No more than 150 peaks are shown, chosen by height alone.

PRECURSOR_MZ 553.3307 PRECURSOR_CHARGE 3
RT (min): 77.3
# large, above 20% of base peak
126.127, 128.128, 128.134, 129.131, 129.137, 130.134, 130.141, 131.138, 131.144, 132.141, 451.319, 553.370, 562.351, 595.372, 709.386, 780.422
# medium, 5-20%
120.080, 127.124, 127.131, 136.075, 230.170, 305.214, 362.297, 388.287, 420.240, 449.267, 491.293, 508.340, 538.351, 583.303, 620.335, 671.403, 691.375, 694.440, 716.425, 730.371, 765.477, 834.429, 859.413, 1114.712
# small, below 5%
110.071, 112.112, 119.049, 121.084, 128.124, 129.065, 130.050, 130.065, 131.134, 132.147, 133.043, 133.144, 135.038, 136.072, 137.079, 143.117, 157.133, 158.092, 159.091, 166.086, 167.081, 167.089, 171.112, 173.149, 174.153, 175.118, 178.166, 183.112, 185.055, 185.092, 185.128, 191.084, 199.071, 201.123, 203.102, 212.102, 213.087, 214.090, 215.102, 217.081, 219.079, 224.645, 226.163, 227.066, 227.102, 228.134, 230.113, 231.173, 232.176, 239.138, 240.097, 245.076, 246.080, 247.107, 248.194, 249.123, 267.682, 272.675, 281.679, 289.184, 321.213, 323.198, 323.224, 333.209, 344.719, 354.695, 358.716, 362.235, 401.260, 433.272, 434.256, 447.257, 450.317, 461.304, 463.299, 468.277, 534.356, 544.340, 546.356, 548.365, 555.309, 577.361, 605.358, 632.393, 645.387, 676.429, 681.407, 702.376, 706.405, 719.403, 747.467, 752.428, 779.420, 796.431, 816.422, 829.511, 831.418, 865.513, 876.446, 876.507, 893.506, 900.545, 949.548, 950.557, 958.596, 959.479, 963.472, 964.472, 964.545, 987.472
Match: [+304.2071]-GSIM[+15.9949]ALAVGSK[+304.2071] (very high)
Modifications: a TMTpro tag on the N-terminus, oxidation on M4 and a TMTpro tag on K11
Molecular formula: C60[13C]14H130N14[15N]4O21S
Error: -1.6 ppm
Explained intensity: 70%
Cleavages seen: 10 of 10
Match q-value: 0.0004
Protein: Collagen alpha-3(VI) chain (Col6a3, E9PWQ3)
Residues: 574-584
Protein's organism: Mus musculus
Order not fixed by the main ion series: none
Annotation:
* 126.13 = tag reporter
* 127.12 = tag reporter
* 127.13 = tag reporter
* 128.12 = tag reporter
* 128.13 = tag reporter
* 128.13 = tag reporter
* 129.13 = tag reporter
* 129.14 = tag reporter
* 130.13 = tag reporter
* 130.14 = tag reporter
* 131.13 = tag reporter
* 131.14 = tag reporter
* 131.14 = tag reporter
* 132.14 = tag reporter
* 132.15 = tag reporter
* 133.14 = tag reporter
* 143.12 = internal AV-CO
* 157.13 = internal AL-CO
* 171.11 = internal AV
* 183.11 = internal SI-H2O
* 185.13 = internal AL
* 191.08 = internal M[+15.9949]A-CO
* 201.12 = internal SI
* 219.08 = internal M[+15.9949]A
* 226.16 = y1++
* 228.13 = internal AVG
* 289.18 = y3-H2O++
* 305.21 = cleaved tag
* 362.24 = b1
* 449.27 = b2
* 451.32 = y1
* 534.36 = a3
* 538.35 = y2
* 544.34 = b3-H2O
* 562.35 = b3
* 577.36 = y3-H2O
* 595.37 = y3
* 605.36 = y9++
* 645.39 = b4-CH4SO
* 676.43 = y4-H2O
* 691.38 = b4-H2O
* 694.44 = y4
* 709.39 = b4
* 716.43 = b5-CH4SO
* 747.47 = y5-H2O
* 752.43 = a5
* 765.48 = y5
* 780.42 = b5
* 829.51 = b6-CH4SO
* 865.51 = a6
* 893.51 = b6
* 900.55 = b7-CH4SO
* 964.55 = b7

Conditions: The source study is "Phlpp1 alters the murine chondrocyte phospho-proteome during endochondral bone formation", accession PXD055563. Taxonomy: Mus musculus. Sample details: material: chondrocytes; extract: total protein (unenriched); fraction: 03. The peptides result from digestion with trypsin. Instrument of acquisition: Orbitrap Fusion Lumos.